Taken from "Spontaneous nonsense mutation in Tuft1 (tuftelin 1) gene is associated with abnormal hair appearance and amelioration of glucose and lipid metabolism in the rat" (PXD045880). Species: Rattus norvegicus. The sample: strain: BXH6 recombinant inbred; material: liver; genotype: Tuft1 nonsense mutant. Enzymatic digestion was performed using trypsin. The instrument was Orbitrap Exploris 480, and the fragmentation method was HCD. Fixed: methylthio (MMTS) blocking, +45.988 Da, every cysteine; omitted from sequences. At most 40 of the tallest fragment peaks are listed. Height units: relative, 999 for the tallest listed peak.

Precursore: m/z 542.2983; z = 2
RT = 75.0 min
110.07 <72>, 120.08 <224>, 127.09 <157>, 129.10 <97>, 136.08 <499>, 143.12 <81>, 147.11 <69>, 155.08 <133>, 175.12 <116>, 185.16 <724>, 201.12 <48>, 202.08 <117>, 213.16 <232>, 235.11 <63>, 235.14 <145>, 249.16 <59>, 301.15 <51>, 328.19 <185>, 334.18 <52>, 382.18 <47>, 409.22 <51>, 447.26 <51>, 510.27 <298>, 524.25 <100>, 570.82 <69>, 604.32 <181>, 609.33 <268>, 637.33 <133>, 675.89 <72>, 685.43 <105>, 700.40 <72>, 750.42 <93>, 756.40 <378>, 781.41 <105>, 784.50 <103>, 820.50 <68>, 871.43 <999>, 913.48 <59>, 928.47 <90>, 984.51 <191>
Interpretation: VLDFVTYAR
Conf.: near certain, 99%
Theoretical neutral mass: 1082.5760 Da
Precursor error: +5.5 ppm
Bonds covered: 7 of 8
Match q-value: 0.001
Protein match: Cytochrome P450 family 8 subfamily B member 1 (Cyp8b1, G3V8J2)
Residues: 94-102
Taxon: Rattus norvegicus
Stretches of unproven order: Y7-A8
Peak labels: 120.08 -> imm(F); 136.08 -> imm(Y); 175.12 -> y1+; 185.16 -> a2+; 201.12 -> internal VT; 213.16 -> b2+; 235.11 -> internal YA; 328.19 -> b3+; 409.22 -> y3+; 510.27 -> y4+; 609.33 -> y5+; 756.40 -> y6+; 871.43 -> y7+; 984.51 -> y8+